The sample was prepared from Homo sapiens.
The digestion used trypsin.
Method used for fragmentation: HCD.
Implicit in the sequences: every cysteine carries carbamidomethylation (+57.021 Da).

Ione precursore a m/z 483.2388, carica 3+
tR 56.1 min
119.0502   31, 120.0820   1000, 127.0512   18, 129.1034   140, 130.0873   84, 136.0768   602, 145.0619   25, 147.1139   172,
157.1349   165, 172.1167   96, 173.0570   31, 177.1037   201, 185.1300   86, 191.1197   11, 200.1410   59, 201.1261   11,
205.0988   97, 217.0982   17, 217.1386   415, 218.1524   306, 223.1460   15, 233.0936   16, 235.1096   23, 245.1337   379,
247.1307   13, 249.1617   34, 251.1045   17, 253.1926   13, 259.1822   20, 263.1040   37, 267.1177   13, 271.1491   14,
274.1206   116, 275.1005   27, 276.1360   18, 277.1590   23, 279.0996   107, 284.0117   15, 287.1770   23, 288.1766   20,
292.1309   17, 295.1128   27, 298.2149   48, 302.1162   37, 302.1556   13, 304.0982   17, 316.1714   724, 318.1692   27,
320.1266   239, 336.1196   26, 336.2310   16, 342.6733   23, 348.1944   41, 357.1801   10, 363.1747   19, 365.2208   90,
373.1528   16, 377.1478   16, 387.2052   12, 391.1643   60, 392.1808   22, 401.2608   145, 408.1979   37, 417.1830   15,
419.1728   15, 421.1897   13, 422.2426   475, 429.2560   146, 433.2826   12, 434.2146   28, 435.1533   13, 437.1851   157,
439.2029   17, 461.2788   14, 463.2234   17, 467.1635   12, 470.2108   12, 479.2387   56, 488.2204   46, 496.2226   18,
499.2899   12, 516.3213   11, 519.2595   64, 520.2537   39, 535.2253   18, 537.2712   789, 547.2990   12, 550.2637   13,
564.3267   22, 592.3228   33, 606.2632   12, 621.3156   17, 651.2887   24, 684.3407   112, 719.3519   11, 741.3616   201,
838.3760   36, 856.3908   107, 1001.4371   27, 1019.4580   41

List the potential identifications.
MLAIYDGFDGFAK, 0.99

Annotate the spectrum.
120.0820: immonium F | 537.2712: y5 | 316.1714: b3 | 136.0768: immonium Y | 422.2426: y4 | 217.1386: a2 | 245.1337: b2 | 218.1524: y2 | 320.1266: int DGF | 741.3616: y7 | 177.1037: int GF-CO | 147.1139: y1 | 157.1349: int LA-CO | 429.2560: b4 | 401.2608: a4 | 129.1034: y1-H2O | 684.3407: y6 | 279.0996: int YD | 856.3908: y8 | 205.0988: int GF | 365.2208: y3 | 185.1300: int LA | 130.0873: y1-NH3 | 519.2595: y5-H2O | 391.1643: int DGFA | 200.1410: y2-H2O | 298.2149: int LAI | 348.1944: y3-NH3 | 1019.4580: y9 | 263.1040: int FD | 838.3760: y8-H2O | 249.1617: int IY-CO | 592.3228: b5 | 173.0570: int DG | 1001.4371: y9-H2O | 336.1196: int YDG | 145.0619: int DG-CO | 342.6733: y6²⁺ | 277.1590: int IY | 235.1096: int FD-CO | 564.3267: a5 | 288.1766: a3 | 276.1360: int GFA | 463.2234: int AIYD | 251.1045: int YD-CO | 377.1478: int GFDG | 461.2788: int LAIY | 435.1533: int DGFD | 201.1261: y2-NH3

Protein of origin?
ATP-dependent 6-phosphofructokinase, platelet type (PFKP, Q01813), residues 443 to 455.

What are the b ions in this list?
b2, b3, b4 and b5.

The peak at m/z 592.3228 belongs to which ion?
m/z 592.3228 is assigned as b5, that is, the first 5 residues (MLAIY), charge 1+.